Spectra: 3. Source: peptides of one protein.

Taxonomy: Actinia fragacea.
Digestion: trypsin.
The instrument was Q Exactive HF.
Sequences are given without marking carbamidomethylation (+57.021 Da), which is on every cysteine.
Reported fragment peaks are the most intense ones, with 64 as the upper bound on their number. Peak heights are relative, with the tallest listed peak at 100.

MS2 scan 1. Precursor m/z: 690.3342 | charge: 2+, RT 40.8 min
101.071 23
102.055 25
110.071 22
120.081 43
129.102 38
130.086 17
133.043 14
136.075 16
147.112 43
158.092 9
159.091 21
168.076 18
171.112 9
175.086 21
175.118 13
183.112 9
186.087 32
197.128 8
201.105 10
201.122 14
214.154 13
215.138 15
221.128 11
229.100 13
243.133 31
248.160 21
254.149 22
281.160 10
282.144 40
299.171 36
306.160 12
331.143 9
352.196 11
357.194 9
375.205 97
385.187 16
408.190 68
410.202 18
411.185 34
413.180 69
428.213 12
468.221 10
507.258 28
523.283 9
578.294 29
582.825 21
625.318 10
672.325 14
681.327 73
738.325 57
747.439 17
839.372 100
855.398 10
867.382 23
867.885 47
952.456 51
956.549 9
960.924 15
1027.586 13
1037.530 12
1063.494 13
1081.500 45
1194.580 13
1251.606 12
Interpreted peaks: 147.112 (y1), 248.160 (y2), 408.190 (y3), 507.258 (y4), 578.294 (y5), 738.325 (y6), 839.372 (y7), 952.456 (y8), 1081.500 (y9), 1194.580 (y10), 1251.606 (y11), 186.087 (b2), 299.171 (b3), 428.213 (b4), 129.102 (y1-H2O), 130.086 (y1-NH3), 468.221 (y8-NH3²⁺), 1063.494 (y9-H2O), 168.076 (b2-H2O), 281.160 (b3-H2O), 282.144 (b3-NH3), 410.202 (b4-H2O), 411.185 (b4-NH3), 523.283 (b5-H2O), 625.318 (b6-NH3), 855.398 (b8-H2O), 101.071 (a1), 158.092 (a2), 681.327 (p-H2O²⁺), 171.112 (internal-GL), 197.128 (internal-LT-H2O), 215.138 (internal-LT), 243.133 (internal-LE), 331.143 (internal-CAV), 102.055 (Imm-E), 133.043 (Imm-C(cam))
Sequences that fit: {"QGLELTCAVCTK": "99%"}

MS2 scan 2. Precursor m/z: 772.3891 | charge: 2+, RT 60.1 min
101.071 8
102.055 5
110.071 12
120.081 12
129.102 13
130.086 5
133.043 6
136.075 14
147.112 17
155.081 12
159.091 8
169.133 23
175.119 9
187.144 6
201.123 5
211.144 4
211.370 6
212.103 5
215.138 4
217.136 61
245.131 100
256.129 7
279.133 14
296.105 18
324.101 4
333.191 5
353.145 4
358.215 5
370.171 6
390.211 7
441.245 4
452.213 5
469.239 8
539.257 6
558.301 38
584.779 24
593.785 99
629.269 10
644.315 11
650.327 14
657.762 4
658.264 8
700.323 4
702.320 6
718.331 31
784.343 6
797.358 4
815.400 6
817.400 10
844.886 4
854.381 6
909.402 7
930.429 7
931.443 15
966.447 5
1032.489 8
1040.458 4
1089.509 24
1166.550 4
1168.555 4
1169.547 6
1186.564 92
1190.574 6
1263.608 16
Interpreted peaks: 147.112 (y1), 333.191 (y2), 390.211 (y3), 558.301 (y5), 718.331 (y6), 817.400 (y7), 931.443 (y8), 1032.489 (y9), 1089.509 (y10), 1186.564 (y11), 593.785 (y11²⁺), 650.327 (y12²⁺), 245.131 (b2), 358.215 (b3), 129.102 (y1-H2O), 130.086 (y1-NH3), 1168.555 (y11-H2O), 1169.547 (y11-NH3), 584.779 (y11-H2O²⁺), 217.136 (a2), 155.081 (internal-PG), 211.144 (internal-IP), 256.129 (internal-PGT), 370.171 (internal-PGTN), 469.239 (internal-PGTNV), 629.269 (internal-PGTNVC), 133.043 (Imm-C(cam)), 159.091 (Imm-W)
Sequences that fit: {"LMIPGTNVCPAGWK": "99%"}

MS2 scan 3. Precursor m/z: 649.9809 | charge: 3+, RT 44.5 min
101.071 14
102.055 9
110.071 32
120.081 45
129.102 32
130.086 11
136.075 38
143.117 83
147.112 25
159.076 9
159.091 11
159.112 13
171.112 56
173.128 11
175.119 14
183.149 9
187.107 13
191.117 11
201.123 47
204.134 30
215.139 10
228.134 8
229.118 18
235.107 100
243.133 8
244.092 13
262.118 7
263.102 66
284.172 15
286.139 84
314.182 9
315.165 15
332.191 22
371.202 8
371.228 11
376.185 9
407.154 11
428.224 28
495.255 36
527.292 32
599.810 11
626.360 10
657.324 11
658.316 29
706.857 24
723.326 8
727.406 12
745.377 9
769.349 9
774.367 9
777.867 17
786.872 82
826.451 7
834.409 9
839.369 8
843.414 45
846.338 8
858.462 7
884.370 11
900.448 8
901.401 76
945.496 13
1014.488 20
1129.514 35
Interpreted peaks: 147.112 (y1), 284.172 (y2), 371.202 (y3), 428.224 (y4), 527.292 (y5), 626.360 (y6), 727.406 (y7), 599.810 (y11²⁺), 657.324 (y12²⁺), 706.857 (y13²⁺), 786.872 (y14²⁺), 843.414 (y15²⁺), 263.102 (b2), 376.185 (b3), 901.401 (b16²⁺), 129.102 (y1-H2O), 130.086 (y1-NH3), 777.867 (y14-H2O²⁺), 834.409 (y15-H2O²⁺), 235.107 (a2), 173.128 (internal-TV-CO), 201.123 (internal-TV), 102.055 (Imm-E), 110.071 (Imm-H), 120.081 (Imm-F)
Sequences that fit: {"DFICVDRDAETVVGSHK": "99%"}

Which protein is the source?
Short-chain collagen C4-like (LOC116306026, A0A6P8J199, Actinia tenebrosa).

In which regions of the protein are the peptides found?
LMIPGTNVCPAGWK (222-235), DFICVDRDAETVVGSHK (254-270), QGLELTCAVCTK (294-305).

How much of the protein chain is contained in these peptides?
43 out of 305 residues (14%).